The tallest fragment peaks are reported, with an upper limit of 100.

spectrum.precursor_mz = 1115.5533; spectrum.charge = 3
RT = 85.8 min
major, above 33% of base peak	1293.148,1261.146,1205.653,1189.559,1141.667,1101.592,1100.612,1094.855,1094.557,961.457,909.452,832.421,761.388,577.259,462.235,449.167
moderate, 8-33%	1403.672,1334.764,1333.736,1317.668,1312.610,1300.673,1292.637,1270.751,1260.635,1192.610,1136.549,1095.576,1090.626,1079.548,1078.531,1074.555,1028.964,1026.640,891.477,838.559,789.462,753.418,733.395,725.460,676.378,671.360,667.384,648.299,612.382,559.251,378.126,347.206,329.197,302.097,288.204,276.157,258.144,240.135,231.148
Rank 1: KAFDDAIAELDTLNEDSYKDSTLIM(ox)QLLR, probability 0.98
Modified residues: oxidation on M25
Error: -3.4 ppm
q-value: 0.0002
Source protein: 14-3-3 domain-containing protein (DPMN_187485, A0A9D4I938)
Protein positions: 203-231
Observed mass: 3343.638 Da
Residues the ladder does not order: K1-F3, T12-Y18, S21-L23, M25-L27, L28-R29
Fragment annotation: {"b(7)": 761.388, "y(10)": 1205.653, "b(4)": 462.235, "b(11)": 1189.559, "y(22)-CH4SO++ isotope": 1261.146, "y(22)++ isotope": 1293.148, "b(5)": 577.259, "internal AFDD": 449.167, "b(8)": 832.421, "b(9)": 961.457, "y(9)": 1090.626, "y(20)++": 1192.610, "y(18)++": 1078.531, "b(6)": 648.299, "y(22)++": 1292.637, "y(22)-CH4SO++": 1260.635, "internal DDA": 302.097, "b(5)-H2O": 559.251, "y(6)": 789.462, "y(5)": 676.378, "b(10)": 1074.555, "b(3)": 347.206, "y(5)-CH4SO": 612.382, "y(11)": 1333.736, "y(11)++": 667.384, "internal FDD": 378.126, "y(6)-CH4SO": 725.460, "b(3)-H2O": 329.197, "y(2)": 288.204}

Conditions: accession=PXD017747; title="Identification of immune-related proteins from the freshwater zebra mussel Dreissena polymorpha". The material is from Dreissena polymorpha. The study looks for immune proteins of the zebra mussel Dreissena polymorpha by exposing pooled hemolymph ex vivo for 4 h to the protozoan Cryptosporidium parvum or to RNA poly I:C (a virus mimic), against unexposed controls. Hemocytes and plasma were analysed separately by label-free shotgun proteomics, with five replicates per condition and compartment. The digesting enzyme was trypsin. The instrument was Q Exactive HF.